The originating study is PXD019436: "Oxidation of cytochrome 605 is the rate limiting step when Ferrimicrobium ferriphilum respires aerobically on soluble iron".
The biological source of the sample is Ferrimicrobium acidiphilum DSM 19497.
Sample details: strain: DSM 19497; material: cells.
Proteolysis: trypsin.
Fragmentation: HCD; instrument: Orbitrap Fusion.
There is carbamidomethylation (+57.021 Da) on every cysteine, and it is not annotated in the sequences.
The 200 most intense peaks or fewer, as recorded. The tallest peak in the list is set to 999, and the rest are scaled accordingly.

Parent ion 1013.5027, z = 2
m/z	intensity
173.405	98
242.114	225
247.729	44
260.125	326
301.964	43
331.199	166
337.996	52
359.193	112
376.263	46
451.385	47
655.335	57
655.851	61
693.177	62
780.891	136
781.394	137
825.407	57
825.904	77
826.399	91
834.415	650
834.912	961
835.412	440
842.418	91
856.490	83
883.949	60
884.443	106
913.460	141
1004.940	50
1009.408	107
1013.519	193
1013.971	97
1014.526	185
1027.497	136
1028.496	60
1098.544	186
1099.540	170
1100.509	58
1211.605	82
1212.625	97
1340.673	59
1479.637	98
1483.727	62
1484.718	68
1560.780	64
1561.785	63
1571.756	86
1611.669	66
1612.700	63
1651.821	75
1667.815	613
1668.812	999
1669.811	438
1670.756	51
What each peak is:
y15 iso1 1668.812
y15(2+) iso1 834.912
y15(2+) 834.415
y15 1667.815
y15(2+) iso2 835.412
y15 iso2 1669.811
b3 260.125
b3-H2O 242.114
y9 1098.544
y9 iso1 1099.540
a4 331.199
y7 913.460
y8 1027.497
b4 359.193
y16(2+) iso1 884.443
y15-NH3(2+) iso1 826.399
y6 842.418
y10 1211.605
y15-NH3(2+) 825.904
y13 iso1 1484.718
y13 1483.727
y8 iso1 1028.496
y16(2+) 883.949
y15-H2O(2+) 825.407
Candidate sequences: {"TSAVPSGSQLANANYNYIR": "90%"}
Calculated mass: 2024.9916 Da
Precursor error: -0.4 ppm
Matched intensity: 73%
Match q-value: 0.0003
Protein: Uncharacterized protein (FEAC_18960, A0A0D8FVY4)
Position in protein: 597-615